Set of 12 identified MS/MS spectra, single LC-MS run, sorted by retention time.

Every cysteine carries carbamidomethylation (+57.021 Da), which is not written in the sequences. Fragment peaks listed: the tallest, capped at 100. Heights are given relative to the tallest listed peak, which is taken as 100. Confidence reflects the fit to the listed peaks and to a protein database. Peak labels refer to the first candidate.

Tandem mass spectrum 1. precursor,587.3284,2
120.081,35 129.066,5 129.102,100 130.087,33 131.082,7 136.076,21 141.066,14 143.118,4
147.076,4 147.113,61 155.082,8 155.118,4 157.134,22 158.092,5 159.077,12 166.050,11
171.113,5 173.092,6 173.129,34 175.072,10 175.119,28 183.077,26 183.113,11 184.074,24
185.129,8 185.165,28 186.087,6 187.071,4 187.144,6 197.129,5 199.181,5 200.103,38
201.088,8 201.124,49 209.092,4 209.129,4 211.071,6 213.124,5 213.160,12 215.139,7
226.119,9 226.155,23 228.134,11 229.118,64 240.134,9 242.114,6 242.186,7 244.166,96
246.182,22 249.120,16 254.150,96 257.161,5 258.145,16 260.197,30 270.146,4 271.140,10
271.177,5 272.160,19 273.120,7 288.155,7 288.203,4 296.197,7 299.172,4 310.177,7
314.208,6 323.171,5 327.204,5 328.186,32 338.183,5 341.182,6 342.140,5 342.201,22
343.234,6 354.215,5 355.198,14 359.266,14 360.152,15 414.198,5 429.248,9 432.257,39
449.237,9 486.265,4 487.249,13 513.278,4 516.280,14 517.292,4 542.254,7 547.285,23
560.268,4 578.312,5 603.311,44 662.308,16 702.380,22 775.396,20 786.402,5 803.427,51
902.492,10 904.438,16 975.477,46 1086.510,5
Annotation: 129.102 is y1-H2O+, 130.087 is y1-NH3+, 131.082 is a2+, 141.066 is b2-H2O+, 147.113 is y1+, 159.077 is b2+, 226.155 is y2-H2O+, 244.166 is y2+, 254.150 is b3-H2O+, 270.146 is int TVS-H2O, 272.160 is b3+, 273.120 is int SGQ, 288.155 is int TVS, 296.197 is int TLV-H2O, 314.208 is int TLV, 354.215 is y3-H2O+, 355.198 is y3-NH3+, 360.152 is int SSGQ, 429.248 is y4+, 516.280 is y5+, 603.311 is y6+, 702.380 is y7+, 786.402 is y8-NH3+, 803.427 is y8+, 902.492 is y9+
Assignment: GTLVTVSSGQPK [0.99]
Explained intensity: 40%
Cleavage: one end was not made by the enzyme
Order taken from the database: G1-T2, G9-Q10

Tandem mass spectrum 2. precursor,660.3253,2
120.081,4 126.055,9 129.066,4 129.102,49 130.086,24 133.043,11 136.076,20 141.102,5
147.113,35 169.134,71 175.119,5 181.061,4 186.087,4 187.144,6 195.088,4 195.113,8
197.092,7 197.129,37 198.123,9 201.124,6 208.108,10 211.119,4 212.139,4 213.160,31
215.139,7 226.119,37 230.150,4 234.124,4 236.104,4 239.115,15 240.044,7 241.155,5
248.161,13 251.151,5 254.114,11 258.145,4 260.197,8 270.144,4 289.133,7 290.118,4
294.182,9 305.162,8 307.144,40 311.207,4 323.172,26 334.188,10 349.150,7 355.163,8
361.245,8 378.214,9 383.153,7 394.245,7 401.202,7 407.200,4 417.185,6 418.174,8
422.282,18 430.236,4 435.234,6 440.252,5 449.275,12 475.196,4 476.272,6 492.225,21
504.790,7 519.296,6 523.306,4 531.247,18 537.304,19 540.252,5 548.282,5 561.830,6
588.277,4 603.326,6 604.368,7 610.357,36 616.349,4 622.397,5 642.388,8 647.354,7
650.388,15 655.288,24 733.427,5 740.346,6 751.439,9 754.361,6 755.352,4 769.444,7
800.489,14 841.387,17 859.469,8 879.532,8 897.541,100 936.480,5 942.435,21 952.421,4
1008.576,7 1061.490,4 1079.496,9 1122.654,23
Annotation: 129.102 is y1-H2O+, 130.086 is y1-NH3+, 133.043 is imm C(cam), 136.076 is imm Y, 147.113 is y1+, 213.160 is a2+, 241.155 is b2+, 289.133 is y2-H2O+, 290.118 is y2-NH3+, 307.144 is y2+, 349.150 is int YGQ, 378.214 is b3+, 418.174 is y3-NH3+, 475.196 is y4-NH3+, 492.225 is y4+, 531.247 is y9-H2O++, 540.252 is y9++, 548.282 is b5-H2O+, 588.277 is y10-NH3++, 647.354 is b6-H2O+, 655.288 is y5+, 754.361 is y6+, 841.387 is y7+, 942.435 is y8+, 1061.490 is y9-H2O+, 1079.496 is y9+
Assignment: [Delta:H(2)C(2)]-TLHTSVYGQCK [0.85]; alternatively another sequence or form [0.15]
Explained intensity: 33%
Order taken from the database: T1-L2, G8-Q9

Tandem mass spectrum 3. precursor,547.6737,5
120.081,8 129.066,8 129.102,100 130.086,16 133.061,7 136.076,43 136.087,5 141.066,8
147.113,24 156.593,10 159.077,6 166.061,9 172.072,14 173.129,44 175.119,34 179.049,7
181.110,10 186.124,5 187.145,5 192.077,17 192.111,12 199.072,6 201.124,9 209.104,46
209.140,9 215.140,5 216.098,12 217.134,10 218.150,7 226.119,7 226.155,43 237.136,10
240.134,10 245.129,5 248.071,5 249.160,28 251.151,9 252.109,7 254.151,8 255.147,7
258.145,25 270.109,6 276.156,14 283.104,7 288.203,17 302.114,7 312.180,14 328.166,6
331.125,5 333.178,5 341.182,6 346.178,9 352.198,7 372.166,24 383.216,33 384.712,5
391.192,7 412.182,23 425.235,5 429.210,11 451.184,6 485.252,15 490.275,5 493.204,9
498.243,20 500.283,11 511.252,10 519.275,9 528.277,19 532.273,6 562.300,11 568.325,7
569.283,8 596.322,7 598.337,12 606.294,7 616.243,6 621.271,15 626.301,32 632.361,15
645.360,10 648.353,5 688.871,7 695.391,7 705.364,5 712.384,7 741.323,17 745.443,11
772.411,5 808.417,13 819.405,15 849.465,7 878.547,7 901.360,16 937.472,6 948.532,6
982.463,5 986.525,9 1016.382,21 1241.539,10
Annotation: 120.081 is imm F, 156.593 is y2++, 175.119 is y1+, 192.111 is y3++, 240.134 is b2-H2O+, 258.145 is b2+, 312.180 is y2+, 328.166 is int PFT-H2O, 341.182 is int PKN[Deamidated], 346.178 is int PFT, 352.198 is int TLH, 383.216 is y3+, 412.182 is b4-NH3+, 429.210 is b4+, 451.184 is y8++, 485.252 is b9-NH3++, 498.243 is y4+, 500.283 is a5+, 511.252 is b5-NH3+, 528.277 is b5+, 562.300 is b10++, 569.283 is y5+, 596.322 is int PFTLH, 616.243 is int PKN[Deamidated]CD, 621.271 is y11++, 626.301 is y6+, 688.871 is b13-H2O++, 695.391 is int PFTLHV, 741.323 is y7+, 901.360 is y8+, 986.525 is b9+, 1016.382 is y9+, 1241.539 is y11+
Assignment: KEGNVPFTLHVATVPKN[Deamidated]CDGADAHR [0.90]
Explained intensity: 35%
Order taken from the database: K1-E2, G3-N4, P6-L9, V11-V14, P15-K16

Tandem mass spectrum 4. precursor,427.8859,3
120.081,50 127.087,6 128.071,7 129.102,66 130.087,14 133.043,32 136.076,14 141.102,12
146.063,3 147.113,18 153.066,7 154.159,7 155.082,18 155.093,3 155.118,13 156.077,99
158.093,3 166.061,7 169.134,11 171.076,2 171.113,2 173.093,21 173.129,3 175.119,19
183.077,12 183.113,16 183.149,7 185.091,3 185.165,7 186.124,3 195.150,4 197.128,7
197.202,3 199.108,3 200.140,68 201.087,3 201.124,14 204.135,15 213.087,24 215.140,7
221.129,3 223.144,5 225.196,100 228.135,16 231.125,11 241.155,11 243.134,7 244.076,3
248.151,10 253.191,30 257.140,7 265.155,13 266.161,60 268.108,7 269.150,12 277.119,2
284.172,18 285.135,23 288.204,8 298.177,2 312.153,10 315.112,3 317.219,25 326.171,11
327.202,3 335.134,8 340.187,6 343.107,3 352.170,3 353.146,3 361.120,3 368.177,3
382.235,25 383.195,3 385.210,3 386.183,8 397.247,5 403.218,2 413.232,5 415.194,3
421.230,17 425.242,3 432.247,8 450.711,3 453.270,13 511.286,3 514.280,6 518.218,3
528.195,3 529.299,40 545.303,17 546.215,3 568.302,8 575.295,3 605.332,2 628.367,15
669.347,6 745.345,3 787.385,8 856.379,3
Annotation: 120.081 is imm F, 133.043 is imm C(cam), 156.077 is y1+, 225.196 is a2+, 253.191 is b2+, 266.161 is y2-H2O+, 284.172 is y2+, 326.171 is y5-H2O++, 343.107 is int EAC-H2O, 361.120 is int EAC, 382.235 is b3+, 386.183 is int TFH, 403.218 is y3-H2O+, 413.232 is int FHK, 415.194 is y6++, 421.230 is y3+, 450.711 is y7++, 453.270 is b4+, 514.280 is int TFHK, 546.215 is int CTFH, 568.302 is y4+, 669.347 is y5+
Assignment: [Delta:H(2)C(2)]-LLEACTFHKH [0.85]; alternatively another sequence or form [0.15]
Explained intensity: 39%
Order taken from the database: L1-L2

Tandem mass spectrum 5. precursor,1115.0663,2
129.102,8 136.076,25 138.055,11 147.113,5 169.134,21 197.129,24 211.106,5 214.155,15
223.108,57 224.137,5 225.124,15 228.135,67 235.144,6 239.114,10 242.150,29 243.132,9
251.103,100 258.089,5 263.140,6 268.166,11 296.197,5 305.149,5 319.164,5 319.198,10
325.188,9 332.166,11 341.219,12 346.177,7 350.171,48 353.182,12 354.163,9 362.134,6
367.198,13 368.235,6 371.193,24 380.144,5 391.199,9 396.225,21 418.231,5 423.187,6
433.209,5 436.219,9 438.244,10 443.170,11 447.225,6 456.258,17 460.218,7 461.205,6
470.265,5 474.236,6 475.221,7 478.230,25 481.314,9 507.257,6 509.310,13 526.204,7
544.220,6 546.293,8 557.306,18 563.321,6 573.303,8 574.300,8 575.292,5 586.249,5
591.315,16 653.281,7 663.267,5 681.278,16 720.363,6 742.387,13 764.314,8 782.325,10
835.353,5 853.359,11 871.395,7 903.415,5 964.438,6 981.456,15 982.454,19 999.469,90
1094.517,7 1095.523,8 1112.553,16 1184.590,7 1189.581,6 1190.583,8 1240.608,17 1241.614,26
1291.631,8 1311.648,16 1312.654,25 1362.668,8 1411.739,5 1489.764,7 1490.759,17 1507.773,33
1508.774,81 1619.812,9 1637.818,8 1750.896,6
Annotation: 129.102 is y1-H2O+, 136.076 is imm Y, 147.113 is y1+, 169.134 is int PV-CO, 197.129 is int PV, 214.155 is int QL-CO, 223.108 is a2+, 225.124 is int LE-H2O, 228.135 is int VQ, 235.144 is int YV-CO, 239.114 is int TH, 242.150 is int QL, 243.132 is int LE, 251.103 is b2+, 258.089 is int PC, 263.140 is int YV, 268.166 is int PVA, 319.198 is y3+, 325.188 is int PVAG, 341.219 is int VQL, 350.171 is b3+, 353.182 is int QLE-H2O, 371.193 is int QLE, 391.199 is int YVQ, 396.225 is int PVAGA, 438.244 is y4-H2O+, 443.170 is int PCGQ, 456.258 is y4+, 460.218 is b4-H2O+, 461.205 is b4-NH3+, 470.265 is int VQLE, 478.230 is b4+, 509.310 is int PVAGAL, 544.220 is int PCGQT, 557.306 is y5+, 563.321 is a5+, 573.303 is b5-H2O+, 591.315 is b5+, 681.278 is int PCGQTH, 720.363 is b6+, 742.387 is y7+, 981.456 is y9-H2O+, 982.454 is y9-H2O+ isotope, 999.469 is y9+, 1095.523 is y10-NH3+, 1112.553 is y10+, 1240.608 is y12+, 1241.614 is y12+ isotope, 1311.648 is y13+, 1312.654 is y13+ isotope, 1489.764 is y15-H2O+, 1490.759 is y15-H2O+ isotope, 1507.773 is y15+, 1508.774 is y15+ isotope
Assignment: SYVQLEPVAGALPCGQTHTAK isolated at M+2 [0.99]
Explained intensity: 77%
Order taken from the database: S1-Y2, P7-V8, G10-A11, P13-C14, G15-Q16, T19-A20

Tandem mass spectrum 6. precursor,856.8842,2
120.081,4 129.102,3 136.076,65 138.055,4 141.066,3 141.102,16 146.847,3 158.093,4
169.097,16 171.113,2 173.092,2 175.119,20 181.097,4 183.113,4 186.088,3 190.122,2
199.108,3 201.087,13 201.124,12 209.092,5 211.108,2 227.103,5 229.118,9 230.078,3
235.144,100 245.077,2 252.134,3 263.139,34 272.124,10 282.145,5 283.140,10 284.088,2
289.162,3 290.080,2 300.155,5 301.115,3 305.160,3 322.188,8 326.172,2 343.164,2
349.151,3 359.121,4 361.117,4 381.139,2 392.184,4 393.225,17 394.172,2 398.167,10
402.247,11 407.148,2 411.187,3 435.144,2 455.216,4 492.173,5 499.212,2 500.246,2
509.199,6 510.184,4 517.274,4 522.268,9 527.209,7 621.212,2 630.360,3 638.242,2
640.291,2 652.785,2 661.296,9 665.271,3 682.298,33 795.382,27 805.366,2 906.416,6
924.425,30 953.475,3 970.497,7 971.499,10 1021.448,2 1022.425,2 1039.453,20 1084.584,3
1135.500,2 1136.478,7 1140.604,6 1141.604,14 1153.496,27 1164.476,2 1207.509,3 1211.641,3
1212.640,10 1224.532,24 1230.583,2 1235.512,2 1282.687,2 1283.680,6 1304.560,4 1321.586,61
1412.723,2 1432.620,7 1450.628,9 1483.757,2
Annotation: 120.081 is imm F, 136.076 is imm Y, 141.102 is int PA-CO, 158.093 is y1-NH3+, 169.097 is int PA, 173.092 is int EA-CO, 175.119 is y1+, 186.088 is int AN, 199.108 is int EP-CO, 201.087 is int EA, 201.124 is int VE-CO, 209.092 is int EP-H2O, 211.108 is int VE-H2O, 227.103 is int EP, 229.118 is int VE, 230.078 is int ND, 235.144 is a2+, 245.077 is int DE, 263.139 is b2+, 283.140 is int PAN, 290.080 is int CE, 301.115 is int AND, 305.160 is y2-NH3+, 322.188 is y2+, 326.172 is int VEP, 359.121 is int NDE, 361.117 is int CEA, 392.184 is b3+, 393.225 is y3+, 398.167 is int PAND, 522.268 is y4+, 527.209 is int PANDE, 640.291 is int PANDEI, 652.785 is y11-NH3++, 661.296 is y11++, 665.271 is y5-NH3+, 682.298 is y5+, 795.382 is y6+, 906.416 is y7-H2O+, 924.425 is y7+, 1021.448 is y8-H2O+, 1022.425 is y8-NH3+, 1039.453 is y8+, 1136.478 is y9-NH3+, 1153.496 is y9+, 1207.509 is y10-NH3+, 1224.532 is y10+, 1304.560 is y11-NH3+, 1321.586 is y11+, 1432.620 is y12-H2O+, 1450.628 is y12+
Assignment: YVEPANDEICEAFR [0.99]
Explained intensity: 78%
Cleavage: one end was not made by the enzyme
Order taken from the database: Y1-V2

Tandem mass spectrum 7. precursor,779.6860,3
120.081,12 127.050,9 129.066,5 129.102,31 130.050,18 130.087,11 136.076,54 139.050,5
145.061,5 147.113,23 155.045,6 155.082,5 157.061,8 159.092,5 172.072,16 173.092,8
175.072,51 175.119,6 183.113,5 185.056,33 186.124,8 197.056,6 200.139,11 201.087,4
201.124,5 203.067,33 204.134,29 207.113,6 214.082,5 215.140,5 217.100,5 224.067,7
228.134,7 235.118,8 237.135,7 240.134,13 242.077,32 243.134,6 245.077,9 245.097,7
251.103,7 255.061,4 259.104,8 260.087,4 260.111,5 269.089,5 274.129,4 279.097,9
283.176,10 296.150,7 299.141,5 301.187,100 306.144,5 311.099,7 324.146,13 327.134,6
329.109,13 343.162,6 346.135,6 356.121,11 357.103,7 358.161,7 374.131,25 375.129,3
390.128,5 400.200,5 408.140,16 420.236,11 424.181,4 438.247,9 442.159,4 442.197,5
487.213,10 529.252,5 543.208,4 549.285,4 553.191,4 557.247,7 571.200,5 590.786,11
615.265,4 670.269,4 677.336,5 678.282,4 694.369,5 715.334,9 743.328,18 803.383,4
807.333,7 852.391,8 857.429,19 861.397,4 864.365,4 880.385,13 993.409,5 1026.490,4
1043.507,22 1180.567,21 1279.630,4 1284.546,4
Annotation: 127.050 is int SG-H2O, 129.102 is y1-H2O+, 130.087 is y1-NH3+, 136.076 is imm Y, 145.061 is int SG, 147.113 is y1+, 155.082 is int PG, 159.092 is imm W, 172.072 is int GN, 175.072 is a2+, 185.056 is b2-H2O+, 186.124 is y2-H2O+, 200.139 is int NI-CO, 203.067 is b2+, 204.134 is y2+, 215.140 is int IE-CO, 228.134 is int NI, 235.118 is int HP, 237.135 is int VH, 242.077 is b3-H2O+, 243.134 is int IE, 245.077 is int ED, 251.103 is int DY-CO, 259.104 is int SGN, 260.087 is b3+, 279.097 is int DY, 283.176 is y3-H2O+, 296.150 is int HW-CO, 299.141 is int YY-CO, 301.187 is y3+, 324.146 is int HW, 327.134 is int YY, 346.135 is a4+, 356.121 is b4-H2O+, 357.103 is b4-NH3+, 358.161 is int IED, 374.131 is b4+, 390.128 is int EDY-H2O, 400.200 is int YVH, 408.140 is int EDY, 420.236 is y4-H2O+, 438.247 is y4+, 442.159 is int DYY, 487.213 is b5+, 557.247 is int YQQH, 571.200 is int EDYY, 590.786 is y9++, 615.265 is int HWYQ, 677.336 is y6-NH3+, 694.369 is y6+, 803.383 is y12++, 852.391 is y13-NH3++, 857.429 is y7+, 1026.490 is y8-NH3+, 1043.507 is y8+, 1180.567 is y9+, 1279.630 is y10+
Assignment: DSGNIEDYYVHWYQQHPGK isolated at M+1 [0.99]
Explained intensity: 74%
Order taken from the database: D1-S2, E6-D7

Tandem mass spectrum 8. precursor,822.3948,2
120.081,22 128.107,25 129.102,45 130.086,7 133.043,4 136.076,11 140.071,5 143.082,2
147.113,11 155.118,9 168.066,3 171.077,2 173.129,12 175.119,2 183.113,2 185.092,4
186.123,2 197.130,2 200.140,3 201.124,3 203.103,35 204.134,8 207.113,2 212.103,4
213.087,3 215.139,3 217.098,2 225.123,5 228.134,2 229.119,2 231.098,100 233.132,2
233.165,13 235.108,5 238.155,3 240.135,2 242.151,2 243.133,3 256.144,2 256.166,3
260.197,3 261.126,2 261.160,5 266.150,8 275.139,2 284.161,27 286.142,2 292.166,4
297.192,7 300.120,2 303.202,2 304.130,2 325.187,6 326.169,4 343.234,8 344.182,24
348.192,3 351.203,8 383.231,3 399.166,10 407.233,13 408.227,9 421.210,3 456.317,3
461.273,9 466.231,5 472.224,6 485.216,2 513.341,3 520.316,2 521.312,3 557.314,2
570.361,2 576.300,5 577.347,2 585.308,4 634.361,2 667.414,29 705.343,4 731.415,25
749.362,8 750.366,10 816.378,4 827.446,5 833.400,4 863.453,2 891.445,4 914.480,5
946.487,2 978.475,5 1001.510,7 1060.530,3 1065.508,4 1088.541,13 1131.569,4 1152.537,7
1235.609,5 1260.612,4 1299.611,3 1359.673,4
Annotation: 120.081 is imm F, 129.102 is y1-H2O+, 130.086 is y1-NH3+, 133.043 is imm C(cam), 147.113 is y1+, 203.103 is a2+, 212.103 is int PGG, 213.087 is b2-H2O+, 228.134 is int GGI, 231.098 is b2+, 260.197 is y2+, 325.187 is int PGGI, 326.169 is b3-H2O+, 343.234 is y3-CH4SO+, 344.182 is b3+, 348.192 is int LFS, 407.233 is y3+, 456.317 is y4-CH4SO+, 472.224 is int PGGIM[Oxidation], 513.341 is y5-CH4SO+, 520.316 is y4+, 570.361 is y6-CH4SO+, 585.308 is int PGGIM[Oxidation]L, 634.361 is y6+, 667.414 is y7-CH4SO+, 731.415 is y7+, 827.446 is y8-CH4SO+, 891.445 is y8+, 914.480 is y9-CH4SO+, 978.475 is y9+, 1001.510 is y10-CH4SO+, 1065.508 is y10+, 1088.541 is y11-CH4SO+, 1152.537 is y11+, 1235.609 is y12-CH4SO+, 1299.611 is y12+
Assignment: TELFSSSCPGGIM[Oxidation]LK isolated at M+1 [0.99]
Explained intensity: 57%
Order taken from the database: T1-E2

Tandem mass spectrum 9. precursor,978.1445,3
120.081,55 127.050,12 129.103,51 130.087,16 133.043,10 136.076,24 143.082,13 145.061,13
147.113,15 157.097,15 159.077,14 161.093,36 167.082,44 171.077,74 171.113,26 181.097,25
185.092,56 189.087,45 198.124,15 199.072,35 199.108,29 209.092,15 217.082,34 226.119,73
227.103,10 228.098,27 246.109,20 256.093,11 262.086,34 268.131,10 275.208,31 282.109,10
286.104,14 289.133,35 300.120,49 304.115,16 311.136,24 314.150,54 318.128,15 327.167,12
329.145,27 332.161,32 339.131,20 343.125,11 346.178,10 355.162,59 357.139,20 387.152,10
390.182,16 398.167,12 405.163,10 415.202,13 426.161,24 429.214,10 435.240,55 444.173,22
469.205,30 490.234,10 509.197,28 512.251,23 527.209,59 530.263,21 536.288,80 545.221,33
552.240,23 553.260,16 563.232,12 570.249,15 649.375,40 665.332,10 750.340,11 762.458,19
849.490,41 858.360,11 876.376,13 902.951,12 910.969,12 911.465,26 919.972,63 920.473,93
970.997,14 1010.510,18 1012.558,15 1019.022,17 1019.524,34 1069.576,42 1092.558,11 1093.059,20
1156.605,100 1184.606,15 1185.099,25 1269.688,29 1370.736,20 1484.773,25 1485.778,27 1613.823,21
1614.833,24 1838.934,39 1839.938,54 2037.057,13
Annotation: 120.081 is imm F, 127.050 is int SG-H2O, 129.103 is y1-H2O+, 130.087 is y1-NH3+, 133.043 is imm C(cam), 136.076 is imm Y, 145.061 is int SG, 147.113 is y1+, 157.097 is int PS-CO, 159.077 is int GT, 161.093 is a2+, 167.082 is int PS-H2O, 171.077 is b2-H2O+, 171.113 is int TP-CO, 181.097 is int TP-H2O, 185.092 is int PS, 189.087 is b2+, 198.124 is int PQ-CO, 199.072 is int SE-H2O, 199.108 is int TP, 217.082 is int SE, 226.119 is int PQ, 228.098 is int SGT-H2O, 246.109 is int SGT, 262.086 is int TC, 275.208 is y2+, 286.104 is int SES-H2O, 289.133 is int CK, 300.120 is b3-H2O+, 304.115 is int SES, 314.150 is int PSF-H2O, 318.128 is b3+, 327.167 is int TPQ, 332.161 is int PSF, 346.178 is int FPT, 355.162 is int PQE, 387.152 is b4-H2O+, 390.182 is int TCK, 405.163 is b4+, 429.214 is int PSFP, 435.240 is y3+, 444.173 is b5-H2O+, 469.205 is int PQEN, 530.263 is int PSFPT, 536.288 is y4+, 545.221 is b6-H2O+, 553.260 is int PTPQE, 563.232 is b6+, 570.249 is int PQENT, 649.375 is y5+, 762.458 is y6+, 849.490 is y7+, 876.376 is b9-H2O+, 910.969 is y16-H2O++, 911.465 is y16-NH3++, 919.972 is y16++, 920.473 is y16++ isotope, 1010.510 is y18-NH3++, 1012.558 is y8+, 1019.022 is y18++, 1019.524 is y18++ isotope, 1069.576 is y9+, 1092.558 is y19++, 1093.059 is y19++ isotope, 1156.605 is y10+, 1184.606 is y21++, 1185.099 is y21++ isotope, 1269.688 is y11+, 1370.736 is y12+, 1484.773 is y13+, 1485.778 is y13+ isotope, 1613.823 is y14+, 1614.833 is y14+ isotope, 1838.934 is y16+, 1839.938 is y16+ isotope
Assignment: TSESGTPSFPTPQENTISGYSLLTCKK isolated at M+2 [0.99]
Explained intensity: 84%
Order taken from the database: T1-S2, G5-T6, P7-S8, P10-T11, P12-Q13

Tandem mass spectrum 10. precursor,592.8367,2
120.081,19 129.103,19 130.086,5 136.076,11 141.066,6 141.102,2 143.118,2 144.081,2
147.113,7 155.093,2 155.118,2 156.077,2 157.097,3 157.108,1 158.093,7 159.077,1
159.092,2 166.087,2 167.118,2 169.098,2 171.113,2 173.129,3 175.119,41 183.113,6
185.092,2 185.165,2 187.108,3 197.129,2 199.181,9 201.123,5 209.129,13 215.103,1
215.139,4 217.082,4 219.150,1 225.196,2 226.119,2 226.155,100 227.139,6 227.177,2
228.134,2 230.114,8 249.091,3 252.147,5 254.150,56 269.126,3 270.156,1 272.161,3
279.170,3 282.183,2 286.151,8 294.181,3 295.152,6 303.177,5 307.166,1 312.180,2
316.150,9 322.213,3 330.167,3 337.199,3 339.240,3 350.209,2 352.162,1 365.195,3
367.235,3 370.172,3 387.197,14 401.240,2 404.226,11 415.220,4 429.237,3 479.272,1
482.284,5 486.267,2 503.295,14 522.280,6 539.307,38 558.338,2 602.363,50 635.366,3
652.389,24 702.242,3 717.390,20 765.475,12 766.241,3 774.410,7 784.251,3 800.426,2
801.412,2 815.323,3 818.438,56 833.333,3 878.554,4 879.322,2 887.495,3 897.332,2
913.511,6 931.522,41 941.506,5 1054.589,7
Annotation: 141.066 is b1+, 157.108 is y1-H2O+, 158.093 is y1-NH3+, 173.129 is int VT-CO, 175.119 is y1+, 183.113 is int VT-H2O, 187.108 is int DV-CO, 197.129 is int LT-H2O, 199.181 is int LL-CO, 201.123 is int VT, 215.103 is int DV, 215.139 is int LT, 217.082 is int TD, 226.155 is a2+, 227.177 is int LL, 230.114 is int TQ, 254.150 is b2+, 286.151 is y2-NH3+, 303.177 is y2+, 316.150 is int TDV, 330.167 is int LTD, 339.240 is a3+, 350.209 is b3-NH3+, 367.235 is b3+, 387.197 is y3-NH3+, 404.226 is y3+, 415.220 is int TDVV, 429.237 is int LTDV, 486.267 is y4-NH3+, 503.295 is y4+, 602.363 is y5+, 717.390 is y6+, 800.426 is y7-H2O+, 801.412 is y7-NH3+, 818.438 is y7+, 913.511 is y8-H2O+, 931.522 is y8+
Assignment: [Delta:H(2)C(2)]-NLLTDVVTQR [0.85]; alternatively another sequence or form [0.15]
Explained intensity: 63%
Order taken from the database: none

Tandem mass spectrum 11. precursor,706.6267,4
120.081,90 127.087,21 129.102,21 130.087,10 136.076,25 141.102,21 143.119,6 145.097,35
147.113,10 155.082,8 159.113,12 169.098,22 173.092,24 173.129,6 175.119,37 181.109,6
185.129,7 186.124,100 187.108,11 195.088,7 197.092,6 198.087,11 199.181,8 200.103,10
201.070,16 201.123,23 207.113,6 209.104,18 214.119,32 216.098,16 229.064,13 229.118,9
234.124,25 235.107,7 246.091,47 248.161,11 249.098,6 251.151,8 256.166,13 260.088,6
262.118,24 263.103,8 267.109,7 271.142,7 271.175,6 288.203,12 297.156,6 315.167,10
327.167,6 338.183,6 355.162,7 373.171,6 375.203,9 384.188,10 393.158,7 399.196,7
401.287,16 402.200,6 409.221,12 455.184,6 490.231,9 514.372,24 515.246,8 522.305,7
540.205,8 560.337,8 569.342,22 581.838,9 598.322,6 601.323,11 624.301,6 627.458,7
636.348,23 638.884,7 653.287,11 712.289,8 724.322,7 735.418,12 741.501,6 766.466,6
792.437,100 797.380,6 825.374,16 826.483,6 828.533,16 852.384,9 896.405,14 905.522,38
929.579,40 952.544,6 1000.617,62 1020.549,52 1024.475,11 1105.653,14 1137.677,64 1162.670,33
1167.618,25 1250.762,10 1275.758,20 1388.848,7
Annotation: 120.081 is imm F, 145.097 is a2+, 155.082 is b2-H2O+, 173.092 is b2+, 175.119 is y1+, 271.175 is y2-NH3+, 288.203 is y2+, 297.156 is int VNT-H2O, 315.167 is int VNT, 401.287 is y3+, 402.200 is int SVNT, 514.372 is y4+, 560.337 is y10-H2O++, 569.342 is y10++, 627.458 is y5+, 712.289 is b7+, 741.501 is y6+, 797.380 is a8+, 825.374 is b8+, 826.483 is y15++, 828.533 is y7+, 896.405 is b9+, 929.579 is y8+, 1000.617 is y9+, 1024.475 is b10+, 1137.677 is y10+, 1250.762 is y11+
Assignment: ATTDEHGLAQFSVNTIHATSNILIIR isolated at M+1 [0.99]
Explained intensity: 33%
Order taken from the database: A1-T2, T3-G7, S12-T15

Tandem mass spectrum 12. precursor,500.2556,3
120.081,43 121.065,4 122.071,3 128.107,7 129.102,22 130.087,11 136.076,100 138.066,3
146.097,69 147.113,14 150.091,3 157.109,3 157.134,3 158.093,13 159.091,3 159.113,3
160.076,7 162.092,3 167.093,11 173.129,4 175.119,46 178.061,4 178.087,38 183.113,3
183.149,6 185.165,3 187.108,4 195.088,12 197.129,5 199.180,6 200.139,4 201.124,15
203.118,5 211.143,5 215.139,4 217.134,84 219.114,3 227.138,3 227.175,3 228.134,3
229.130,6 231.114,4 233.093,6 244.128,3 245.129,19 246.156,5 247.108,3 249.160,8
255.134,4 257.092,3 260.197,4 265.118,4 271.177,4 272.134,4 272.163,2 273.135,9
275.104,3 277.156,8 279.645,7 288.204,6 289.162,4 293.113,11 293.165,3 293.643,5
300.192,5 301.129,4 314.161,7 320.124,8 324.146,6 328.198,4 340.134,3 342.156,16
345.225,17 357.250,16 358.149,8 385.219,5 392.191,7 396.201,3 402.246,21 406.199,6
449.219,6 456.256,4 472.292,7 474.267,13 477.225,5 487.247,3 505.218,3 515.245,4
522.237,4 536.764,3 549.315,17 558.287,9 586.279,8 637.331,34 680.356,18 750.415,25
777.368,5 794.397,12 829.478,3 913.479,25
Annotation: 120.081 is imm F, 136.076 is imm Y, 157.109 is y1-H2O+, 158.093 is y1-NH3+, 167.093 is int GH-CO, 175.119 is y1+, 195.088 is int GH, 217.134 is a2+, 229.130 is y2-NH3+, 245.129 is b2+, 246.156 is y2+, 249.160 is int YL-CO, 265.118 is int YE-CO, 273.135 is int HY-CO, 275.104 is int YE-H2O, 277.156 is int YL, 293.113 is int YE, 293.643 is b5++, 301.129 is int HY, 328.198 is y3-NH3+, 342.156 is int FGH, 345.225 is y3+, 358.149 is int GHY, 406.199 is int LYE, 449.219 is b4+, 456.256 is y4-H2O+, 474.267 is y4+, 505.218 is int FGHY, 558.287 is a5+, 586.279 is b5+, 637.331 is y5+, 750.415 is y6+, 913.479 is y7+
Assignment: [Delta:H(2)C(2)]-AFFGHYLYEVAR [0.90]
Explained intensity: 54%
Order taken from the database: A1-F2, F3-G4

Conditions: The protease here was trypsin. Tandem mass spectra were obtained on Q Exactive by means of HCD fragmentation.